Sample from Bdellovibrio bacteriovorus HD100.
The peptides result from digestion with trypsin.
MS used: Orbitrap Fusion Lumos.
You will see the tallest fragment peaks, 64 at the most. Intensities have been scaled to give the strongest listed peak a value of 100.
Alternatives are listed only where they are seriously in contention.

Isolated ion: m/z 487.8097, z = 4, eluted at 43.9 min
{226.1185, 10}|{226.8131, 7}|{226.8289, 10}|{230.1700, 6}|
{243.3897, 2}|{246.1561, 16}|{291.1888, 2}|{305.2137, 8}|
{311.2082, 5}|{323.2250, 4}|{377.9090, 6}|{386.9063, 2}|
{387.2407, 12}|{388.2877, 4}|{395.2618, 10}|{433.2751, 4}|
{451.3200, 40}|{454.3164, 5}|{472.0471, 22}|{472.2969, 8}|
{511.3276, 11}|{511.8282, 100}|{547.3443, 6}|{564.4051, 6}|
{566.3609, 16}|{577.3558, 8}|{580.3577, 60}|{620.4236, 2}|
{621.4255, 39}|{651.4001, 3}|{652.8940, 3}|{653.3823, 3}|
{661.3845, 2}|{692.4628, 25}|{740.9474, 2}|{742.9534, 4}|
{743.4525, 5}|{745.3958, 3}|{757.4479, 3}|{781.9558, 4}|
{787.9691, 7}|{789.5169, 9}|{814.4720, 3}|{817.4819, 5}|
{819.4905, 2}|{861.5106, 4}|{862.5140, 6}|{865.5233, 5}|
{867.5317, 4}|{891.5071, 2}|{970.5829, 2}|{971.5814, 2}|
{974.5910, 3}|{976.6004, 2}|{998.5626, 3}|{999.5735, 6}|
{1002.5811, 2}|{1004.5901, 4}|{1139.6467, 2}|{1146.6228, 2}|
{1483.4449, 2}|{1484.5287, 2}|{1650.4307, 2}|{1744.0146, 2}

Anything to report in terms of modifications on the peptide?
Yes. The peptide carries the following: a TMTpro tag on the N-terminus, a TMTpro tag on K2 and a TMTpro tag on K10.

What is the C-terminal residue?
Residue: lysine (K).

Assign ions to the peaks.
- 451.3200: y1+
- 564.4051: y2+
- 621.4255: y3+
- 692.4628: y4+
- 789.5169: y5+
- 395.2618: y5++
- 454.3164: b3++
- 511.8282: b4++
- 580.3577: b5++
- 387.2407: b5+++
- 740.9474: b9-NH3++
- 226.1185: PAG internal
- 305.2137: whole tag

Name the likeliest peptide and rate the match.
* (tmtpro)-VK(tmtpro)ADHPAGIK(tmtpro)	99%